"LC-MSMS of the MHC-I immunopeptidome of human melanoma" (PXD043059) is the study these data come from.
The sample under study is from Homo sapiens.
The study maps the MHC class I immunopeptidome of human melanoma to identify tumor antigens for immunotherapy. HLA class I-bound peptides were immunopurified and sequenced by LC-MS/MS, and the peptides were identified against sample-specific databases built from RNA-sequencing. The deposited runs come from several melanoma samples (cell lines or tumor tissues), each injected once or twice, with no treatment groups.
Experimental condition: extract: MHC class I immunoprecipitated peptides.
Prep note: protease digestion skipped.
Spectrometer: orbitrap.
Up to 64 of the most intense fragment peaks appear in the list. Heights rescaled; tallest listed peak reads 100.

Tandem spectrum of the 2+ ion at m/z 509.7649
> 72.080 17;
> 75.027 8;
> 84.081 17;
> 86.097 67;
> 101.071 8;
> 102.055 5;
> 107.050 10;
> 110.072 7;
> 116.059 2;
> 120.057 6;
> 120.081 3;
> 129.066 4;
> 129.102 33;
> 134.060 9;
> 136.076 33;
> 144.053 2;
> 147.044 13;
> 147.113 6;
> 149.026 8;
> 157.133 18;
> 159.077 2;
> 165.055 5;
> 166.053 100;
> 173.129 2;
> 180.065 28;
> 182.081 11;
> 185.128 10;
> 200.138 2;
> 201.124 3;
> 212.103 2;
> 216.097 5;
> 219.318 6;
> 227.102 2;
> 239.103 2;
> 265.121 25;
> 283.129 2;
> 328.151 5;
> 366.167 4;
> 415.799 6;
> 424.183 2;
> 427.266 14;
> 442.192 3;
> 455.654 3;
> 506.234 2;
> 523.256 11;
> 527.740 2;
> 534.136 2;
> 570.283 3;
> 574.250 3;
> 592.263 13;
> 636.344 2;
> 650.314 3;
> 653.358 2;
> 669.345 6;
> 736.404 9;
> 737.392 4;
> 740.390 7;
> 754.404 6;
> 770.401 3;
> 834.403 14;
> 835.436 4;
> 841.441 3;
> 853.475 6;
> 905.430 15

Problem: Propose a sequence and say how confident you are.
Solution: IAKNPETVM(+15.99)
Estimated probability: 99%
Close rivals: none in contention

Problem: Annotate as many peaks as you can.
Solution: 166.053: y1, 265.121: y2, 366.167: y3, 592.263: y5, 834.403: y7, 905.430: y8, 185.128: b2, 427.266: b4, 653.358: b6, 754.404: b7, 853.475: b8, 201.124: y2-CH4SO, 574.250: y5-H2O, 770.401: y7-CH4SO, 841.441: y8-CH4SO, 636.344: b6-NH3, 736.404: b7-H2O, 737.392: b7-NH3, 157.133: a2, 200.138: int(AK), 212.103: int(NP), 227.102: int(PE), 328.151: int(PET), 442.192: int(NPET), 72.080: imm(V), 84.081: imm(K-NH3), 86.097: imm(L/I), 102.055: imm(E)

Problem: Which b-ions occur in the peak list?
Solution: b2, b4, b6, b7 and b8.

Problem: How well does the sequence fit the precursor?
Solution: The m/z calculates to 509.7655, so the error is -1.2 ppm.

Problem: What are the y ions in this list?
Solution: y1, y2, y3, y5, y7 and y8.